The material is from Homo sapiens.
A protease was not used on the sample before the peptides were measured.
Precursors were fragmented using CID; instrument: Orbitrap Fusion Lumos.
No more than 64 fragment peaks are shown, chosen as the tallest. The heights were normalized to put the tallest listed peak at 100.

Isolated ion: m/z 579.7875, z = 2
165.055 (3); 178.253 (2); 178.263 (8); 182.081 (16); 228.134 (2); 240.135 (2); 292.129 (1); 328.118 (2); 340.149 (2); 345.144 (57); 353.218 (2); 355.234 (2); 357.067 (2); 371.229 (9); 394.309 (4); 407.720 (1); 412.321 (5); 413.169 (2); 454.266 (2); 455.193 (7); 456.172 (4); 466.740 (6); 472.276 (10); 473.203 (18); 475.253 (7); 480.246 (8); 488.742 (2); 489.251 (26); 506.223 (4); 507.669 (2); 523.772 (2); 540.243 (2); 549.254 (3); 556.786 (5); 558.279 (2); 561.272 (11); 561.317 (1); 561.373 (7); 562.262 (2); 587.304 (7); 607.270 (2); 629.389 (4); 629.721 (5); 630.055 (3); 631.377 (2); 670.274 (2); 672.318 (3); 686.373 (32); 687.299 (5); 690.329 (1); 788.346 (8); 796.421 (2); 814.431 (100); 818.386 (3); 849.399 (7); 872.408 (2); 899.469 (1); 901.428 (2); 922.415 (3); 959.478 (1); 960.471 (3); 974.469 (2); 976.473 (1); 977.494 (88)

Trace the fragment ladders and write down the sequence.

Neutral precursor mass: 1157.560 Da, from m/z 579.7875 at charge 2+.

y ions read from the C-terminal end; the starting point is water plus a proton (19.018):
y1 182.081: +163.063 = Y
y2 345.144: +163.063 = Y
y3 473.203: +128.059 = Q
y5 687.299: +214.096 = a gap that may be D + V (this step gives no order)
y6 788.346: +101.047 = T
y7 901.428: +113.082 = L/I
Whole peptide (MH+) minus the last y ion: 257.14 = a gap that may be E + K, or R + T (this step gives no order)

b series, reading in from the N-terminus, initial value a proton (1.007):
b? 371.229: +370.222 = residues left unassigned
b? 472.276: +101.047 = T
b? 587.304: +115.028 = D
b? 686.373: +99.069 = V
b? 814.431: +128.058 = Q
b? 977.494: +163.063 = Y
From the last b ion to the whole peptide (MH+ - H2O): 163.06 = Y

Combined: [257.14 Da]LTDVQYY. These steps give only the mass of each gap. Leu and Ile weigh the same, so both are written L.

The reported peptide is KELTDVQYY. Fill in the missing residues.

257.14 Da is KE, whose residues add up to 257.138.
The whole peptide comes to 1157.560 Da, against 1157.560 measured.

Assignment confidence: 0.99
Annotation: b7 814.431 | b8 977.494 | y2 345.144 | b6 686.373 | b8^2+ 489.251 | y3 473.203 | y1 182.081 | b4 472.276 | b3 371.229 | b8-18^2+ 480.246 | y6 788.346 | y3-18 455.193 | b5 587.304 | y5 687.299 | DVQY internal 506.223 | y3-17 456.172 | b8-17 960.471 | y7 901.428 | b4-18 454.266 | b3-18 353.218 | b7-18 796.421 | VQ internal 228.134 | b2-18 240.135 | y5-17 670.274 | b8-18 959.478 | b7^2+ 407.720 | QY internal 292.129